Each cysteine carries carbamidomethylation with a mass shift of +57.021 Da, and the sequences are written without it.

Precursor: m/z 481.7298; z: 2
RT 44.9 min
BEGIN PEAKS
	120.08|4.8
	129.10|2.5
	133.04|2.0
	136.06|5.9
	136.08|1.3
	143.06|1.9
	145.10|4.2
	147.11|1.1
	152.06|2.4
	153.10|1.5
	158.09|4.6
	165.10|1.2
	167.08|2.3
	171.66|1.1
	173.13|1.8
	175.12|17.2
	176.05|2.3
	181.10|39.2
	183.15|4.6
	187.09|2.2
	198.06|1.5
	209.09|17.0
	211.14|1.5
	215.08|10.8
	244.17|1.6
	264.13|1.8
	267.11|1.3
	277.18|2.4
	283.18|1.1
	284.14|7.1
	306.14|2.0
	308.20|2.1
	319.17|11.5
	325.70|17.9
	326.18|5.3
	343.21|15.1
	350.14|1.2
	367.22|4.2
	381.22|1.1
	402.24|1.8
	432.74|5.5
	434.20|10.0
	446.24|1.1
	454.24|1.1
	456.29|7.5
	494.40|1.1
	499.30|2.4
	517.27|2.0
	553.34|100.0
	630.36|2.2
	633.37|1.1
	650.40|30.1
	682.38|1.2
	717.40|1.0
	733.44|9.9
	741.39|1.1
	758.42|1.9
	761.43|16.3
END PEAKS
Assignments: 175.12 = y1 +R, 343.21 = y3 +PA, 456.29 = y4 +L, 553.34 = y5 +P, 277.18 = y5²⁺, 650.40 = y6 +P, 325.70 = y6²⁺, 158.09 = y1-NH3, 326.18 = y3-NH3, 633.37 = y6-NH3, 733.44 = y7-H3PO4, 367.22 = y7-H3PO4²⁺, 215.08 = b2-H3PO4, 432.74 = precursor-H3PO4²⁺, 183.15 = PL-CO internal, 211.14 = PL internal, 308.20 = PPL internal
Peptide candidates:
- MT[Phospho]PPLPAR, secure
Formula: C39H68N11O13PS; Mass error: -0.6 ppm; Explained intensity: 59%; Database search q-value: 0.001; Protein's organism: Mus musculus; Neutral mass: 961.445 Da; Order not fixed by the main ion series: M1-T2, P6-A7

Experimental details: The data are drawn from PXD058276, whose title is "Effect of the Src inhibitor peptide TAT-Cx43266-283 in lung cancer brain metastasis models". The sample is from Mus musculus. Lysis in 8 M urea/HEPES with phosphatase inhibitors, reduction with DTT, alkylation with iodoacetamide, immobilized trypsin digestion, AssayMAP Bravo desalting and TiO2 phosphopeptide enrichment; LC-MS/MS on a Q Exactive. Sample details: extract: phosphopeptides (titanium dioxide enrichment). Protein digestion was performed with trypsin. Instrument: Q Exactive.